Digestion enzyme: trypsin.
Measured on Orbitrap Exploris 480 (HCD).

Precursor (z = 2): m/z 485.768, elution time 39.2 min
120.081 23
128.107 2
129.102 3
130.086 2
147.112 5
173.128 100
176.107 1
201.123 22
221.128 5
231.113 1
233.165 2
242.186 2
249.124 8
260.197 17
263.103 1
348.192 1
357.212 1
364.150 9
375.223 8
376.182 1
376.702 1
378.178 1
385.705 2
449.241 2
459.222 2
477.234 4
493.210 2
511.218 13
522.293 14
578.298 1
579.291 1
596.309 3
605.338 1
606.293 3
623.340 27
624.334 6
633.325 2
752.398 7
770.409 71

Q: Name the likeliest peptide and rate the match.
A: SLFTFDLK, firm

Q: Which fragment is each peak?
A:
173.128,a2
770.409,y6
623.340,y5
120.081,immonium F
201.123,b2
260.197,y2
522.293,y4
511.218,FTFD internal
364.150,TFD internal
249.124,FT internal
375.223,y3
752.398,y6-H2O
221.128,FT-CO internal
147.112,y1
477.234,TFDL internal
129.102,y1-H2O
596.309,b5
242.186,y2-H2O
130.086,y1-NH3
385.705,y6++
449.241,b4
348.192,b3
376.702,y6-H2O++
263.103,FD internal
357.212,y3-H2O
231.113,FT-H2O internal
578.298,b5-H2O